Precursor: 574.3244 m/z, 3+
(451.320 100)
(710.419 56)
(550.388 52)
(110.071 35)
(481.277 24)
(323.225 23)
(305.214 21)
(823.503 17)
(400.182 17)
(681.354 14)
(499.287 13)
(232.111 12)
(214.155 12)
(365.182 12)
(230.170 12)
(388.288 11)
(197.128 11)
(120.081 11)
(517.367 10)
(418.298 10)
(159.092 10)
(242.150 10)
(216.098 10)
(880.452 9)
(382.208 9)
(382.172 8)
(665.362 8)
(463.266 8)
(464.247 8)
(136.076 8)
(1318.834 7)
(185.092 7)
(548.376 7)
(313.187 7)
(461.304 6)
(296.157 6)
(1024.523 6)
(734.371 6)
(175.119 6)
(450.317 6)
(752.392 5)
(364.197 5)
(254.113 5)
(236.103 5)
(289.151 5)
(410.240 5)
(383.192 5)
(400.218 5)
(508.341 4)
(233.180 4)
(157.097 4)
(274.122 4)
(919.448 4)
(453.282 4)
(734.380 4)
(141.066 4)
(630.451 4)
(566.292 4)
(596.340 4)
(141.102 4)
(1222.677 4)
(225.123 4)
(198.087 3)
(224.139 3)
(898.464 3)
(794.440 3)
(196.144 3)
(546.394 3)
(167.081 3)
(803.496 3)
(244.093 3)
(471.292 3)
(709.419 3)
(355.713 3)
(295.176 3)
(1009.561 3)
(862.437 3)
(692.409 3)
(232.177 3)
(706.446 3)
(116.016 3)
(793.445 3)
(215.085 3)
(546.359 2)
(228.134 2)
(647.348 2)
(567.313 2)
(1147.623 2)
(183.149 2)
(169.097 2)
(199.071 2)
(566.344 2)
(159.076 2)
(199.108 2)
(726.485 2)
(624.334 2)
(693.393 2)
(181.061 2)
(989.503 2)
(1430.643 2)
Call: QLASVPSSQLC[+57.0215]VK[+304.2071]
Match probability: 99%
Close rivals: none
Error: -0.0 ppm
Matched intensity: 56%
Bonds covered: 9 of 12
Residues the ladder does not order: Q1-L2, S7-Q9
Fragment assignments: 451.320 -> y1+ | 550.388 -> y2+ | 710.419 -> y3+ | 355.713 -> y3++ | 823.503 -> y4+ | 1222.677 -> y8+ | 242.150 -> b2+ | 313.187 -> b3+ | 400.218 -> b4+ | 499.287 -> b5+ | 596.340 -> b6+ | 898.464 -> b9+ | 692.409 -> y3-H2O+ | 693.393 -> y3-NH3+ | 224.139 -> b2-H2O+ | 225.123 -> b2-NH3+ | 295.176 -> b3-H2O+ | 296.157 -> b3-NH3+ | 382.208 -> b4-H2O+ | 383.192 -> b4-NH3+ | 481.277 -> b5-H2O+ | 665.362 -> b7-H2O+ | 752.392 -> b8-H2O+ | 880.452 -> b9-H2O+ | 214.155 -> a2+ | 471.292 -> a5+ | 141.066 -> int(AS-H2O) | 157.097 -> int(PS-CO) | 159.076 -> int(AS) | 167.081 -> int(PS-H2O) | 185.092 -> int(PS) | 197.128 -> int(VP) | 198.087 -> int(SQ-H2O) | 216.098 -> int(SQ) | 274.122 -> int(LC[+57.0215]) | 400.182 -> int(PSSQ) | 305.214 -> cleaved tag

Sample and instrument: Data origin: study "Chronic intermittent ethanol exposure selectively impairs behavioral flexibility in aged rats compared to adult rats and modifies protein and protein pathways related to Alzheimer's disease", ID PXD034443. The biological material was derived from Rattus norvegicus. Experimental condition: material: hippocampus; time: young adult (8 weeks old at start); tmt mix: ethanol gavage and water gavage rats; fraction: 24. The protein sample was treated with trypsin for digestion. Spectra from Q Exactive HF.